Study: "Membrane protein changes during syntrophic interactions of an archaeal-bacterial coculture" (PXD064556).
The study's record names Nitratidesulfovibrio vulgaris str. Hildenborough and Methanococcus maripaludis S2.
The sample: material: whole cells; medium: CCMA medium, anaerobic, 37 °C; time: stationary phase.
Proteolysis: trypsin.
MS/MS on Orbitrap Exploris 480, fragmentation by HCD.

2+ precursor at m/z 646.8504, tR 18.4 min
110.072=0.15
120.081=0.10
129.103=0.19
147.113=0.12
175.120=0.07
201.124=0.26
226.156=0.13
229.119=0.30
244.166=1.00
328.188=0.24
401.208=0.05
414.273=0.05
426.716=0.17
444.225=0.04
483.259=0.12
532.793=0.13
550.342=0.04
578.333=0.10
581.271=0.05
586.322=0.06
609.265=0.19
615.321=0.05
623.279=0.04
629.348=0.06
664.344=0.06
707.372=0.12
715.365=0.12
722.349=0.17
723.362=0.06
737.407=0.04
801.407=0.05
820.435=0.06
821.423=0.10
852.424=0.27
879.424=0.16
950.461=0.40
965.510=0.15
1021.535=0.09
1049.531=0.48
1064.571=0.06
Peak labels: y1 = 147.113 | y2 = 244.166 | y4 = 414.273 | y6 = 586.322 | y7 = 715.365 | y8 = 852.424 | y8²⁺ = 426.716 | y9 = 965.510 | y9²⁺ = 483.259 | y10 = 1064.571 | y10²⁺ = 532.793 | b2 = 229.119 | b3 = 328.188 | b5 = 578.333 | b6 = 707.372 | b8 = 879.424 | b9 = 950.461 | b10 = 1049.531 | y1-H2O = 129.103 | y2-H2O = 226.156 | a2 = 201.124 | a10 = 1021.535 | immonium H = 110.072
Hits:
- DIVLHEGDAVPK | 0.99
Mods: none
Calculated mass: 1291.6772 Da
Backbone bonds with an ion: 9 of 11
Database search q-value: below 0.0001
Protein match: AsmA family protein (DVU_0815, Q72DW4)
Protein positions: 566-577
Residues whose order the peaks leave open: D1-I2, G7-D8